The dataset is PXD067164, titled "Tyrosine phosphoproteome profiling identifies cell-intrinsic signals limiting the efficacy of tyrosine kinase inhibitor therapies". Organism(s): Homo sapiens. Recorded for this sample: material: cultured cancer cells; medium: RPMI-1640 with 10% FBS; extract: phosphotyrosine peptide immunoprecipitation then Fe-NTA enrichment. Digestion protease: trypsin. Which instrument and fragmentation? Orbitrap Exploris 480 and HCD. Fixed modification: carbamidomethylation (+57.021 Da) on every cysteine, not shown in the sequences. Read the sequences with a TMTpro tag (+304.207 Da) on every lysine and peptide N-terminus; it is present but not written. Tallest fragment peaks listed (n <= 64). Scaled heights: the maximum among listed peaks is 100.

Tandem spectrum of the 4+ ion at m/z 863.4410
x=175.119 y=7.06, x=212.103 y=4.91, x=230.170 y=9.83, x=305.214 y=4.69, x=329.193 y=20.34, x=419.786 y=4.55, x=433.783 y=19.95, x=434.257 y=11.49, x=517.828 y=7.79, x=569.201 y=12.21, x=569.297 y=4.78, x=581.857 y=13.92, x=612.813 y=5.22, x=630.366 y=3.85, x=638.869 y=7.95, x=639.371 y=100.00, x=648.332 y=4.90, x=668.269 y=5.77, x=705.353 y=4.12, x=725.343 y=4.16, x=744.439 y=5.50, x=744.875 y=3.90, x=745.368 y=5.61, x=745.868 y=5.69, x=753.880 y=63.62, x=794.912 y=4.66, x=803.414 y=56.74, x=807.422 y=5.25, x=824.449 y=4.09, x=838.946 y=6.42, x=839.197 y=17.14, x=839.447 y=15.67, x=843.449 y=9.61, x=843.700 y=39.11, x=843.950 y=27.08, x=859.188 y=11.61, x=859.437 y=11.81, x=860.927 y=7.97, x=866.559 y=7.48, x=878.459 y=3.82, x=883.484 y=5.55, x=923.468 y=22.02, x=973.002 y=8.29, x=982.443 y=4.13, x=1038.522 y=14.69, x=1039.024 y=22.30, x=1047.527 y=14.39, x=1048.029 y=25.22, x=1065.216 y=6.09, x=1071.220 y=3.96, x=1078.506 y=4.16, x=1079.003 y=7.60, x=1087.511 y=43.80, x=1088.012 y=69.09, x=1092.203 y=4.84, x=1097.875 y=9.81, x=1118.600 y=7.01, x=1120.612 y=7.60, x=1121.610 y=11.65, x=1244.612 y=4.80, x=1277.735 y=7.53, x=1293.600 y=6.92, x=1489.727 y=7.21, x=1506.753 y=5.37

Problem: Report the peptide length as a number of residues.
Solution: 27 amino acid residues.

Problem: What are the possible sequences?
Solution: EKPAQDPLY(ph)DVPNASGGQAGGPQRPGR - 99%

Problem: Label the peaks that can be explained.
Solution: 639.371 b6++; 1088.012 y21++ isotope; 753.880 y16++; 803.414 y17++; 1087.511 y21++; 923.468 b10++; 329.193 y3; 433.783 b2++; 839.197 p-H3PO4++++ isotope; 839.447 p-H3PO4++++ 2nd isotope; 581.857 b5++; 569.201 int DPLY(ph); 859.437 p-NH3++++ isotope; 859.188 p-NH3++++; 434.257 b1; 973.002 b11++; 860.927 y18++; 517.828 b4++; 1079.003 y21-NH3++; 1277.735 b6; 866.559 b2; 1489.727 y16-NH3; 175.119 y1; 838.946 p-H3PO4++++; 668.269 int PLY(ph)DV; 745.868 y16-NH3++ isotope; 745.368 y16-NH3++; 744.439 b8++; 1506.753 y16; 807.422 y8-NH3; 612.813 y13++; 212.103 int PN; 648.332 y14++; 569.297 y12++; 305.214 cleaved tag; 725.343 y21+++; 1078.506 y21-H2O++; 982.443 y19++; 705.353 y15++; 824.449 y8; 744.875 y16-H2O++; 630.366 b6-H2O++; 878.459 y9-NH3

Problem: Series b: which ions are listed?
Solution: b1, b2, b4, b5, b6, b8, b10 and b11.

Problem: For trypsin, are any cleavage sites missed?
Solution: It has none.

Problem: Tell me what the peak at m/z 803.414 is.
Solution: Ion y17++ is the peak at m/z 803.414: the last 17 residues (VPNASGGQAGGPQRPGR), charge 2+.